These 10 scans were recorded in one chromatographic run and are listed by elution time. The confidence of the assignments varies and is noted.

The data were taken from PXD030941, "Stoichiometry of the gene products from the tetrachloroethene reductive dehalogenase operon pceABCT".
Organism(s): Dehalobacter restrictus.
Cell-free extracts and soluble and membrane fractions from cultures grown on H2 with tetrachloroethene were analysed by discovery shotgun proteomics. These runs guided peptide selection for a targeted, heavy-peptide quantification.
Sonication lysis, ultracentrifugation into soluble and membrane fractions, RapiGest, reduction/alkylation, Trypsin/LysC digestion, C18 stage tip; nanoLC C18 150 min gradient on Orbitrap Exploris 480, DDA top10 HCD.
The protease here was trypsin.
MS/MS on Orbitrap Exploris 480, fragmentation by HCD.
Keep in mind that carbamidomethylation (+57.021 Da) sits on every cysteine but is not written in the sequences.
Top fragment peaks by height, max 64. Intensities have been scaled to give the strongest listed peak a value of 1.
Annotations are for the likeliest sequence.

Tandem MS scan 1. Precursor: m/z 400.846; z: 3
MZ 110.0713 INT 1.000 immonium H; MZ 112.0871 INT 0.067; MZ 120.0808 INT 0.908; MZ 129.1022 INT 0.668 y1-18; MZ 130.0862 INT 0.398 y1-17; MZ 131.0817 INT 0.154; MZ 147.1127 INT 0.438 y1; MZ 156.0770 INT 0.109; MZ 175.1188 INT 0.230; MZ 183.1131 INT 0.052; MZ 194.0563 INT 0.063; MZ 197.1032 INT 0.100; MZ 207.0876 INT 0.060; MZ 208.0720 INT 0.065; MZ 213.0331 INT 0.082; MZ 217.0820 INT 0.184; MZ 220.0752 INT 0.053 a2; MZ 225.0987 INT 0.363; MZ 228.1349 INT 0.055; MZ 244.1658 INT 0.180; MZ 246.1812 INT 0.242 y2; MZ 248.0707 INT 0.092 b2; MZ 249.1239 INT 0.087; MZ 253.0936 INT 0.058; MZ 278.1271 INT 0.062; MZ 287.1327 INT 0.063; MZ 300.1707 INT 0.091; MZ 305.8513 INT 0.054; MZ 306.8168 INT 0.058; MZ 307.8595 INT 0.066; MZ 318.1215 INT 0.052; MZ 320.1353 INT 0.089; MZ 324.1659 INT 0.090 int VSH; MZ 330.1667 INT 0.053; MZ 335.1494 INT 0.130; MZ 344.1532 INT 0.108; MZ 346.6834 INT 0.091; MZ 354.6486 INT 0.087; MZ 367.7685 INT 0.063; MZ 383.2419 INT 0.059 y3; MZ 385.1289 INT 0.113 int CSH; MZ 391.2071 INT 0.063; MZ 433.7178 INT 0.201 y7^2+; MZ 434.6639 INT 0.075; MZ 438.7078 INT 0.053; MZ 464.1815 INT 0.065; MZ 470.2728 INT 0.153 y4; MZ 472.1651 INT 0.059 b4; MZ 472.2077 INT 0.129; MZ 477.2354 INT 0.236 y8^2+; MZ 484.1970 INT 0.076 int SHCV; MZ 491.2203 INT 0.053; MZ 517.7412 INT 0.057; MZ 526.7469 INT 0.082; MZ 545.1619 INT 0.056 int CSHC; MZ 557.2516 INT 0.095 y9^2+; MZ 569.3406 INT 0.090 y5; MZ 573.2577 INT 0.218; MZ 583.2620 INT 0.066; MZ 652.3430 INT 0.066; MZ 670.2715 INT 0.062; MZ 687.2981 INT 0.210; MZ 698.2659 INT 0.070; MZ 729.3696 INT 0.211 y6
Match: SCSHCVSHVK, 99%

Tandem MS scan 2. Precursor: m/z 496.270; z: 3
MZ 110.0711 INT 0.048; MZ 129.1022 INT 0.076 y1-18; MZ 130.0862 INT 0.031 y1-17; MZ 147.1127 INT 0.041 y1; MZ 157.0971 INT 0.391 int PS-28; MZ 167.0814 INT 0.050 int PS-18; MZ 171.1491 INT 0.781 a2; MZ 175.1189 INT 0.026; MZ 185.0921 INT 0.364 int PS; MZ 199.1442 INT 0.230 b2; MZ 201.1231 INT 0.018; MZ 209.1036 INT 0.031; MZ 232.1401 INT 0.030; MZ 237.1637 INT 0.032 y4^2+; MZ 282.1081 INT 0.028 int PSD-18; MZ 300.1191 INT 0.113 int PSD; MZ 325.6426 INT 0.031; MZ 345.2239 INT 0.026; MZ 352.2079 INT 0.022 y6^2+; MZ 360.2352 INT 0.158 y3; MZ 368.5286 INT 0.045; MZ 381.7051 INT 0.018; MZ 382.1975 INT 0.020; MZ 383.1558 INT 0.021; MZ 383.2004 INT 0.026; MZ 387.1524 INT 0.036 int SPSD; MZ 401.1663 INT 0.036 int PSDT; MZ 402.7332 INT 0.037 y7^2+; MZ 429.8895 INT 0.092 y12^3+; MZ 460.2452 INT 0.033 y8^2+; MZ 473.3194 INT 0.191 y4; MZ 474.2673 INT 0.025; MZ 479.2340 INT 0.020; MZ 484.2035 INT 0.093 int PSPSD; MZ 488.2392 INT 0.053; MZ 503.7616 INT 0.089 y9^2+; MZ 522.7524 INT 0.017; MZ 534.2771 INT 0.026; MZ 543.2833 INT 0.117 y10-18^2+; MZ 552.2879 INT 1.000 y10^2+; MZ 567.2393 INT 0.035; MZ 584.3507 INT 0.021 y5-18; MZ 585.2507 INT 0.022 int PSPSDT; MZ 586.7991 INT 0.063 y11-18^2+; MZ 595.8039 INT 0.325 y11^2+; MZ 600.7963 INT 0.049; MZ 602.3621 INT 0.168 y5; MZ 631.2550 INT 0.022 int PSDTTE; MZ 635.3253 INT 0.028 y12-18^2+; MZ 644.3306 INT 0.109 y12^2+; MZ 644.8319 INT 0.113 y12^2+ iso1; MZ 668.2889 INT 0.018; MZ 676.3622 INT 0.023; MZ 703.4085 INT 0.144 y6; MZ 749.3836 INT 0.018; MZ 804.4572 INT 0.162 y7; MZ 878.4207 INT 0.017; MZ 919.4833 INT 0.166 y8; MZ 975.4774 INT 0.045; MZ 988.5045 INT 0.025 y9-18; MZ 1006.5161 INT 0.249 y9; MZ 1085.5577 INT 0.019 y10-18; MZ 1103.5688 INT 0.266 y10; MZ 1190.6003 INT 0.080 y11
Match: VVPSPSDTTEIGRK with an M+1 precursor, 99%

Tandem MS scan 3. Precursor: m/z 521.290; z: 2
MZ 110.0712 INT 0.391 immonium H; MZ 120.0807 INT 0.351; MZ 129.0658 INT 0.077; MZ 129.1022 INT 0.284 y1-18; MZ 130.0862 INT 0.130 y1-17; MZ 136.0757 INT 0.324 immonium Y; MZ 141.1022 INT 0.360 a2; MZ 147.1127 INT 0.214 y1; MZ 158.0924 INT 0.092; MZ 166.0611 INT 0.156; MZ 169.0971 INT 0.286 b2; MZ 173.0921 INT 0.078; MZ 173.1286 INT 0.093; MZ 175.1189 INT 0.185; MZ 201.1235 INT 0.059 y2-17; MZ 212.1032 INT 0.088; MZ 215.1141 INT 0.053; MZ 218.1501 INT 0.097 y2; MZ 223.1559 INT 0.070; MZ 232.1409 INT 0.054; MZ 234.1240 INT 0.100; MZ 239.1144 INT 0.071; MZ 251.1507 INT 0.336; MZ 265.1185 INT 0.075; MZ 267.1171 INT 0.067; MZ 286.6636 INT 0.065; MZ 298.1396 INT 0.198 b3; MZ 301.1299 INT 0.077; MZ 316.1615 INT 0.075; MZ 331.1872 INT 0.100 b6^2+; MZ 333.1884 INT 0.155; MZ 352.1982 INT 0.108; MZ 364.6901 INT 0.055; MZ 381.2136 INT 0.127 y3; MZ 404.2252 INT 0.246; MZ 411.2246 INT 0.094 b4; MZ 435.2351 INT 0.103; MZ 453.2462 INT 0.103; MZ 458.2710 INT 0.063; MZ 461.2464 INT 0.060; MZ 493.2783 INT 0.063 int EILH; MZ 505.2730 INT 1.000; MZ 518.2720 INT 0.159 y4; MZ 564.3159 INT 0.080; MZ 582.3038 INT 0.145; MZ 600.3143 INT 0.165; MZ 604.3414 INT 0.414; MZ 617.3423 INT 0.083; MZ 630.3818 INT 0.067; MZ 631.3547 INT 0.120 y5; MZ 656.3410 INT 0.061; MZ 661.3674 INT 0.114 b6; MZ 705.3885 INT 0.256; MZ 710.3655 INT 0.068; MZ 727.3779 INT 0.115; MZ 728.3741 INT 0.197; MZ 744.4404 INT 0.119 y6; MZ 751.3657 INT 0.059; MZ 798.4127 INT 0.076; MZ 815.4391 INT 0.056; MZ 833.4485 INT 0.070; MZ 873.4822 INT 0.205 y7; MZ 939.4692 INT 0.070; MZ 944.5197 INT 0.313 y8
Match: PAEILHYAK, 99%

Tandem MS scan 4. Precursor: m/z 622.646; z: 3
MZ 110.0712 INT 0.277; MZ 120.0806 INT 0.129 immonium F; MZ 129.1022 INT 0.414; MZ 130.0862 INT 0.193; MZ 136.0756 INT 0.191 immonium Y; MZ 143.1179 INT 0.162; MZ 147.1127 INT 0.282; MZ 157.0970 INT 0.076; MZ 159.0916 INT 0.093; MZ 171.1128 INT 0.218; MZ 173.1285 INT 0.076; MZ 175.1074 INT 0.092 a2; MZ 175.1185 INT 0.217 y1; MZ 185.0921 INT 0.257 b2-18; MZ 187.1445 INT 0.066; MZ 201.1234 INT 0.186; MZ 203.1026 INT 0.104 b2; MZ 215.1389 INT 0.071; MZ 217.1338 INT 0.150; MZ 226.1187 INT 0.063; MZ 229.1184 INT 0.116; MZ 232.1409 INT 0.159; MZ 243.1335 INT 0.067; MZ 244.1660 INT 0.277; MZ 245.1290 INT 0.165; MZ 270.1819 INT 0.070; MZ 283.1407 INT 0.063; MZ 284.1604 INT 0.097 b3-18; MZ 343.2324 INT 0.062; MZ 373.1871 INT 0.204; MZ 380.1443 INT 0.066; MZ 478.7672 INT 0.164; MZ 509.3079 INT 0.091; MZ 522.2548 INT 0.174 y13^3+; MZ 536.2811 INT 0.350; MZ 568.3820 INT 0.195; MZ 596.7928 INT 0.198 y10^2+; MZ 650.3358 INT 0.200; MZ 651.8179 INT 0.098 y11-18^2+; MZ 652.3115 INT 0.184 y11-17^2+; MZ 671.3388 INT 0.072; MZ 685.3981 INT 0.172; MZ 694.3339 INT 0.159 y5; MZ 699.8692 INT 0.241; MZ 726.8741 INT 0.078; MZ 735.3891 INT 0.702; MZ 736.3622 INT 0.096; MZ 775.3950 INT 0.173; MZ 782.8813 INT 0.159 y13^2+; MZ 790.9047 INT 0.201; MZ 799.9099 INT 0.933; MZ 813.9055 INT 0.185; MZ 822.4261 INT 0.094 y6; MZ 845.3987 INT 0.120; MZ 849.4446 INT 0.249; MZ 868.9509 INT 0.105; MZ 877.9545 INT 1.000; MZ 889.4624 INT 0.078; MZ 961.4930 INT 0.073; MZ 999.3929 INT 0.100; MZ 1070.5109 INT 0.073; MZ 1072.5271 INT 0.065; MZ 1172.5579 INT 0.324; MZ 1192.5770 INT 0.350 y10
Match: TTVPFQPTGDKPVYCR, 90%

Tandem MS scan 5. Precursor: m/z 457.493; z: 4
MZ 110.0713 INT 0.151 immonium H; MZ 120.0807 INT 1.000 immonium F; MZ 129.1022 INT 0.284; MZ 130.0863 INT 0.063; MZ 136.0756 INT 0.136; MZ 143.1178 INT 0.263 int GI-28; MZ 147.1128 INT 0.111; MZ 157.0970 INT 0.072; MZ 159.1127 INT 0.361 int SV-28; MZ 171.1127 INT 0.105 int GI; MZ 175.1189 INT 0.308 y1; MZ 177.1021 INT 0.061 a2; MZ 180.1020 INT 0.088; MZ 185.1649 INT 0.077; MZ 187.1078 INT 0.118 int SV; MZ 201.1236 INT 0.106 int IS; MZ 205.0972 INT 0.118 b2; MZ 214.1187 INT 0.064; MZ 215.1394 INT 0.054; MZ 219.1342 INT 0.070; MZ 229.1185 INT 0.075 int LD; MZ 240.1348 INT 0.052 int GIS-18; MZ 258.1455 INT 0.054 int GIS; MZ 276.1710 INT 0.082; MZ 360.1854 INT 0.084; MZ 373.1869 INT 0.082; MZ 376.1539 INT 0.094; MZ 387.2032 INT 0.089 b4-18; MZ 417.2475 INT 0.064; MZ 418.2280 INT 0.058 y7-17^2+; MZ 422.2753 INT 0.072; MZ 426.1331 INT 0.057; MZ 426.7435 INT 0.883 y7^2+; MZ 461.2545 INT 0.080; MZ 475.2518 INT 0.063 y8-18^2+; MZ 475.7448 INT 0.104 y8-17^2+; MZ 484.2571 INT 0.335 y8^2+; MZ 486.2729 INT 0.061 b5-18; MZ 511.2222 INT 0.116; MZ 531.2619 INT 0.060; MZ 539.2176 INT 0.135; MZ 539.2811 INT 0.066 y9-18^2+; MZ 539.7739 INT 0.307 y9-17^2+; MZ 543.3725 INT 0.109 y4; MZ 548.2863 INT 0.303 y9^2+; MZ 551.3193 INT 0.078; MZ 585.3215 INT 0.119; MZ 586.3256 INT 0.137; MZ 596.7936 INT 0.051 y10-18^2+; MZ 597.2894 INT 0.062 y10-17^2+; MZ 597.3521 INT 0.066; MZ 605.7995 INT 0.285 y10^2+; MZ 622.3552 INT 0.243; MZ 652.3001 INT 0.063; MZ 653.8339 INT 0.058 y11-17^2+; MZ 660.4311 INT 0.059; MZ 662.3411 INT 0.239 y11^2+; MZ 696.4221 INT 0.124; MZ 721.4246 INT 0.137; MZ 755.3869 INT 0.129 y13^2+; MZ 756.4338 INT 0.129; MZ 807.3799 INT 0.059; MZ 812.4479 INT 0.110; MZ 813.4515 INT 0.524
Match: FGISVLDQN(+0.98)GHDLVRR, 98%

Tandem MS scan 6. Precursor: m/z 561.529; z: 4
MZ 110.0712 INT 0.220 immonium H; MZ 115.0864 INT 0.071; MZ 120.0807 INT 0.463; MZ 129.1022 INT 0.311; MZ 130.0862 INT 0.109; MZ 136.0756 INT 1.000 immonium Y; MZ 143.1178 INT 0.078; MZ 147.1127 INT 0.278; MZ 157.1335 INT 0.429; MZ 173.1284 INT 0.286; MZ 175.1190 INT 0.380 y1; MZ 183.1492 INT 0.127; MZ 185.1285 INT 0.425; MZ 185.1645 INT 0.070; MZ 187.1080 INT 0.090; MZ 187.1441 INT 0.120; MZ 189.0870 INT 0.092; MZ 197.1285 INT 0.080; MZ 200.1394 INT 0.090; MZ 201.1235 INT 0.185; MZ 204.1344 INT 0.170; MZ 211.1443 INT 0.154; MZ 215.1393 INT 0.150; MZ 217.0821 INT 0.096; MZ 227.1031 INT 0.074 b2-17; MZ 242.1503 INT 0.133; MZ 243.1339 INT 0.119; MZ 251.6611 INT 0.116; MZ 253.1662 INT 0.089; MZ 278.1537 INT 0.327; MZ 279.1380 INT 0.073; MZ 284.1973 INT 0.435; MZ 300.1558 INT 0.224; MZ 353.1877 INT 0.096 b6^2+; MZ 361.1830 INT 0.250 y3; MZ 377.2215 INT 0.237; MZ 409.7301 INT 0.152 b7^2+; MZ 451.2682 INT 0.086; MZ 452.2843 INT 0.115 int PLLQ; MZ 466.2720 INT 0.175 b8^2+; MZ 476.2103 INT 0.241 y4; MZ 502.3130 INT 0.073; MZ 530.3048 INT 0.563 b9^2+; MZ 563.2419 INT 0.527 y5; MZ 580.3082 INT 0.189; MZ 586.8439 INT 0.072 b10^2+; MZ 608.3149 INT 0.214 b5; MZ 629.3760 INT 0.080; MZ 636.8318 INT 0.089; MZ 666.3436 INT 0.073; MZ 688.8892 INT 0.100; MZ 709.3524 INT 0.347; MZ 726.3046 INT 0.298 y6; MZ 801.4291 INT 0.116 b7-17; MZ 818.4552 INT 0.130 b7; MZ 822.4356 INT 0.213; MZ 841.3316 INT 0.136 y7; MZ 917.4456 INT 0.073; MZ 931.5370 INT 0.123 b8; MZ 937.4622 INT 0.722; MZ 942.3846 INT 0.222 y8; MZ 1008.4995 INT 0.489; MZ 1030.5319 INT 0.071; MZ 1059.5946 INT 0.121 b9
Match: KN(+0.98)HNIPLLQIETDYSDADR, 75% / KNHN(+0.98)IPLLQIETDYSDADR, 25%
The site of the modification is ambiguous.

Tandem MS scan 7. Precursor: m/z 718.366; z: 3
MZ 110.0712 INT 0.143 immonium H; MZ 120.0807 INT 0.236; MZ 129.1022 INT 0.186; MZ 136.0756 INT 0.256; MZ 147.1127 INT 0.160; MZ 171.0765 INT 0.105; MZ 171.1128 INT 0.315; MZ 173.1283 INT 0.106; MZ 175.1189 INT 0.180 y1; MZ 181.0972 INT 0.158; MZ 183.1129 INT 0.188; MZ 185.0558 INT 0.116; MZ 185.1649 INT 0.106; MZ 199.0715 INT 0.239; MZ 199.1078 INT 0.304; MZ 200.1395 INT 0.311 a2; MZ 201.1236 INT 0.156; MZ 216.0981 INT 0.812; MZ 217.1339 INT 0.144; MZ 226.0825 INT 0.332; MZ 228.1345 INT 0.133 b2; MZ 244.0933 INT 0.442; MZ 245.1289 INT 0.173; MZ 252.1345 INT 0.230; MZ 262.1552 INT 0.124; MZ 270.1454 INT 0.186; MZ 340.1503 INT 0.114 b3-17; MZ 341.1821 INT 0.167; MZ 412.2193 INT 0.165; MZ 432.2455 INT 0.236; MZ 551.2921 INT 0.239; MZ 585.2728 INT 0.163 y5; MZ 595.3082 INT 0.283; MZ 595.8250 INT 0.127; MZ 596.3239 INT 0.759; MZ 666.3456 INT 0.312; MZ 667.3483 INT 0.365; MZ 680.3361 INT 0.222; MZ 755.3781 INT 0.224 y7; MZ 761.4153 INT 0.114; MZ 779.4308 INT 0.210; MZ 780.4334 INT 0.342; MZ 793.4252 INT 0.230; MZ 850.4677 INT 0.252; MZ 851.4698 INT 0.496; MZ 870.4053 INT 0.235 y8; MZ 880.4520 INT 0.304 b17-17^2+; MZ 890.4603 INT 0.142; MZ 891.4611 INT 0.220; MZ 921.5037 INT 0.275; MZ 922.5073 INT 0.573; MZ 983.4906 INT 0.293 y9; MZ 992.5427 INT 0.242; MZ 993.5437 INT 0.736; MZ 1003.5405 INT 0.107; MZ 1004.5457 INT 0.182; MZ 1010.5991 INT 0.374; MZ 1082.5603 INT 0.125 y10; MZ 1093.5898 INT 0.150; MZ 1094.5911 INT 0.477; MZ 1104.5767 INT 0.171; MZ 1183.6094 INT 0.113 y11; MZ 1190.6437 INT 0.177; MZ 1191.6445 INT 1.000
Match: QVEVLGDTQTVIN(+0.98)GIAHDSR, 90%

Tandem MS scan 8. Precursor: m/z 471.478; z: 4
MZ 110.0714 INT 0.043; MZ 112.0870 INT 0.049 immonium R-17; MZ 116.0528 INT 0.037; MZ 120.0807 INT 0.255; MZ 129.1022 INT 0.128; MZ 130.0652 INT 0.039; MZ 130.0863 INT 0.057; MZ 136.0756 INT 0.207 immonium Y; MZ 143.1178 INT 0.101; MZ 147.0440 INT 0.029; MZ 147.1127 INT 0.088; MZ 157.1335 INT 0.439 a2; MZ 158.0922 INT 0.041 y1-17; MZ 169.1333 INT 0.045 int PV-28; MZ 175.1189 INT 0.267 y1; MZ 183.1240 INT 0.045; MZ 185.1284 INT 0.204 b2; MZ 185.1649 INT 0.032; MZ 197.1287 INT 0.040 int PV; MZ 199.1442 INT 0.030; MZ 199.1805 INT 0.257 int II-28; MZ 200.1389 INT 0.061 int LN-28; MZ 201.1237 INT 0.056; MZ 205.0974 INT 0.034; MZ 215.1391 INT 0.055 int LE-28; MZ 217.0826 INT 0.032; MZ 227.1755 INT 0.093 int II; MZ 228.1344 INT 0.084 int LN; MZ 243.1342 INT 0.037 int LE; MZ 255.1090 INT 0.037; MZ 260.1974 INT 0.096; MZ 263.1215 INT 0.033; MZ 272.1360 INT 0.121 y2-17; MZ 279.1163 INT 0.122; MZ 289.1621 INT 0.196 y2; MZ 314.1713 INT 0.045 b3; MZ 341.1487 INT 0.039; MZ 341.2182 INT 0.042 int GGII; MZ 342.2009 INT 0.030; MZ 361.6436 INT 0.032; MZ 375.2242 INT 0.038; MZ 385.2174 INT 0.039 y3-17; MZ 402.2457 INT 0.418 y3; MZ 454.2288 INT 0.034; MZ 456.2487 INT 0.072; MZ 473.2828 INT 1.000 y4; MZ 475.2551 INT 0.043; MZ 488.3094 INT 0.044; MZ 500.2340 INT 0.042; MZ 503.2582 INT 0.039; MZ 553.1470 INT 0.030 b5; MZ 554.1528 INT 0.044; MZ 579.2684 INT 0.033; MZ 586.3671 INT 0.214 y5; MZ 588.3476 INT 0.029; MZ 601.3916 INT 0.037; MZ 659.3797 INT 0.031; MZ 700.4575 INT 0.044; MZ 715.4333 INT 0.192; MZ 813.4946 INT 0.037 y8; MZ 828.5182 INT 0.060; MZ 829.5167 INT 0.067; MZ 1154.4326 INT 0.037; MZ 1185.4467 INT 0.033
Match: ALEADPVSAYGGIIALNR, carrying an iron(III) ion in place of three protons (+52.911 Da) at an undetermined site, 90%

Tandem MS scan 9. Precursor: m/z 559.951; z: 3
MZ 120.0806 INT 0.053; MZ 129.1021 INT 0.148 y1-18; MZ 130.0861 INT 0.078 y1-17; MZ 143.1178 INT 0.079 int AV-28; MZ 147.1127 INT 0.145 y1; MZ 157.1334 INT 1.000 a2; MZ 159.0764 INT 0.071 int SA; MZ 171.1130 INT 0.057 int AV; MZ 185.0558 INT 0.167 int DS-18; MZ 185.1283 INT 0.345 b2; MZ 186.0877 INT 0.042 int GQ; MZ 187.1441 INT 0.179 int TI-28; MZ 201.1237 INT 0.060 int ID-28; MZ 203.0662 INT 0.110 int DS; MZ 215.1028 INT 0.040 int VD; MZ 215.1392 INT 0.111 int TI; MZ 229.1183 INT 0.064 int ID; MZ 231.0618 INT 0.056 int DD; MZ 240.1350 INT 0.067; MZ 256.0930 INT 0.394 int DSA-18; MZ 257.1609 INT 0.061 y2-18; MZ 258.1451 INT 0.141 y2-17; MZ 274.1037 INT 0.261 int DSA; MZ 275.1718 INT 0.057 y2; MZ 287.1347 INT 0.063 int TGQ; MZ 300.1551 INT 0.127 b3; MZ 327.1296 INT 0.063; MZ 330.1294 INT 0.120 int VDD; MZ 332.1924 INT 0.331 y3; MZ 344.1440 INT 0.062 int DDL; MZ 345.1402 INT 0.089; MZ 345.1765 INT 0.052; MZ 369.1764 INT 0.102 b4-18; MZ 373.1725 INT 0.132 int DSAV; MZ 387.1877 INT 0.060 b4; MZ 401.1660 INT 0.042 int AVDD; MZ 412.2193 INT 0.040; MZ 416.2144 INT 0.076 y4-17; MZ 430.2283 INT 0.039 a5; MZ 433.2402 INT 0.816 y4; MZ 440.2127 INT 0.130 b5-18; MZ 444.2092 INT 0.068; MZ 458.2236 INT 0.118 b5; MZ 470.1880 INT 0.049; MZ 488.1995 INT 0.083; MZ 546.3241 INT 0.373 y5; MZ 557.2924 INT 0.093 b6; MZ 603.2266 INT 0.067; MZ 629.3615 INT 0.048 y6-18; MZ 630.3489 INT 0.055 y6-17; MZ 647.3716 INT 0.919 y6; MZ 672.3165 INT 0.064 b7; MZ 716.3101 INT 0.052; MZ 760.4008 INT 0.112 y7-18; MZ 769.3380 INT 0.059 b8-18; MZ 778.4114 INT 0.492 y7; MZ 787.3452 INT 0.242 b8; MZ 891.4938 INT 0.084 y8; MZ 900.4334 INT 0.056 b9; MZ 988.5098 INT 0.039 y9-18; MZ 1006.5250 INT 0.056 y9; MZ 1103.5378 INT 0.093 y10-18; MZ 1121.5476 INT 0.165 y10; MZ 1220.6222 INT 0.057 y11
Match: AIDSAVDDLMTITGQK, 99%

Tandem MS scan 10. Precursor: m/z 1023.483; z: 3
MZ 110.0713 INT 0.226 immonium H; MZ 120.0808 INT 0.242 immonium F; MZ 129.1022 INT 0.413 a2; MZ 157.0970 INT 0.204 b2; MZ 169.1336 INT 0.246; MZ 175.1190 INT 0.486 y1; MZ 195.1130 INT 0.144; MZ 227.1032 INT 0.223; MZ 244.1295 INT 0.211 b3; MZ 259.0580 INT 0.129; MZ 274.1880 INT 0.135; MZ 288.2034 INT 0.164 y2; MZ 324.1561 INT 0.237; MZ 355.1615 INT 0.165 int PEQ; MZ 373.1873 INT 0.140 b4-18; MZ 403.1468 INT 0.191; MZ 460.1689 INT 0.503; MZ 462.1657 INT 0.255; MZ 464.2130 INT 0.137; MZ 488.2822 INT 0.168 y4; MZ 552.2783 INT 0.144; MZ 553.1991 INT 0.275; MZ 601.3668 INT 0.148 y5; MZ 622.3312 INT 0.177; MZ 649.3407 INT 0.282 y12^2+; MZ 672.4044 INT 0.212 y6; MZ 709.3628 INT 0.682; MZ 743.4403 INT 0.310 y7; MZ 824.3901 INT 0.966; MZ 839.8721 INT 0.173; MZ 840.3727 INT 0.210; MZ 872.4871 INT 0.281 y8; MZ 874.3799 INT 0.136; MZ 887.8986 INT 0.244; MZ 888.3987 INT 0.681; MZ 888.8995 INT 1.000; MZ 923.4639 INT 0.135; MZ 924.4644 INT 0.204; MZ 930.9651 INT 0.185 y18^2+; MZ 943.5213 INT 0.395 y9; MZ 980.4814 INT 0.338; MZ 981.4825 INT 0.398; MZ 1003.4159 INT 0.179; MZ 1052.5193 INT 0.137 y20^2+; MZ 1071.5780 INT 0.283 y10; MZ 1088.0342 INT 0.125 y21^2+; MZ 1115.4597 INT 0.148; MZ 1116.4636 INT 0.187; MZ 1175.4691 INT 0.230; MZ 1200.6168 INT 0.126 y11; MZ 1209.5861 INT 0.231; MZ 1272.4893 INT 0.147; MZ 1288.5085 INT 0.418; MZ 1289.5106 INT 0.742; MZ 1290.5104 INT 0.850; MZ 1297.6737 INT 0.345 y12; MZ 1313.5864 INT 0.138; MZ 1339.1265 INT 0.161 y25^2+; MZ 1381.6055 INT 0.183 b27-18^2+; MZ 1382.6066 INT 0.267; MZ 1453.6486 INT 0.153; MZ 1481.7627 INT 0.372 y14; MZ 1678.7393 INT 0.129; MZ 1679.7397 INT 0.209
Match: GVSFMENQAGWHGNAPSPEQAEAALAELR with an M+1 precursor, 98%